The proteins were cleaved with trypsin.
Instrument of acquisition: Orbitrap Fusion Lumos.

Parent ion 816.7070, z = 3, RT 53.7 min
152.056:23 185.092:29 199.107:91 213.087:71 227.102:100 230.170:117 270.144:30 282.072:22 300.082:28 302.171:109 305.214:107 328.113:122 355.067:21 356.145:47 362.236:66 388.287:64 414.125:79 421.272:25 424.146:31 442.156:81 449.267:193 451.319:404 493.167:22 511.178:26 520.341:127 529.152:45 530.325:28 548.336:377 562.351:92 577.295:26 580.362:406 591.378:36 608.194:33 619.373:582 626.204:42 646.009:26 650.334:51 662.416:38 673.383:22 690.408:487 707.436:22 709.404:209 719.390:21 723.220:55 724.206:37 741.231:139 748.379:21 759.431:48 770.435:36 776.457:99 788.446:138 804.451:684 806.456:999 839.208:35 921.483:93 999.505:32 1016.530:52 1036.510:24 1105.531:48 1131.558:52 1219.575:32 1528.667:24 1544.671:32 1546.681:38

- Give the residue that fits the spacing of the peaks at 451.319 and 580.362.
  The peaks are 129.043 apart, matching glutamate (E) with residue mass 129.043.

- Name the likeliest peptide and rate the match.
    (+304.21)-GSVAANPDDNS(+79.97)DDPEEK(+304.21) | 99%

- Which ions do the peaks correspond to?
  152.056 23 unknown
185.092 29 internal PD-CO
199.107 91 internal PE-CO
213.087 71 internal PD
227.102 100 internal PE
230.170 117 unknown
270.144 30 unknown
282.072 22 unknown
300.082 28 unknown
302.171 109 unknown
305.214 107 cleaved tag
328.113 122 internal PDD
355.067 21 unknown
356.145 47 internal PEE
362.236 66 b1
388.287 64 unknown
414.125 79 unknown
421.272 25 a2
424.146 31 unknown
442.156 81 internal NPDD
449.267 193 b2
451.319 404 y1
493.167 22 unknown
511.178 26 unknown
520.341 127 a3
529.152 45 unknown
530.325 28 b3-H2O
548.336 377 b3
562.351 92 y2-H2O
577.295 26 unknown
580.362 406 y2
591.378 36 a4
608.194 33 unknown
619.373 582 b4
626.204 42 unknown
646.009 26 unknown
650.334 51 unknown
662.416 38 a5
673.383 22 unknown
690.408 487 b5
707.436 22 unknown
709.404 209 y3
719.390 21 unknown
723.220 55 unknown
724.206 37 unknown
741.231 139 unknown
748.379 21 unknown
759.431 48 unknown
770.435 36 unknown
776.457 99 a6
788.446 138 y4-H2O
804.451 684 b6
806.456 999 y4
839.208 35 unknown
921.483 93 y5
999.505 32 b8-NH3
1016.530 52 b8
1036.510 24 y6
1105.531 48 y7-H3PO4
1131.558 52 b9
1219.575 32 y8-H3PO4
1528.667 24 unknown
1544.671 32 b13-H3PO4
1546.681 38 y11-H3PO4

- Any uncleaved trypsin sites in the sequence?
  It has none.

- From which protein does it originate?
  Testis-specific Y-encoded-like protein 2 (Tspyl2, Q7TQI8), residues 494 to 510.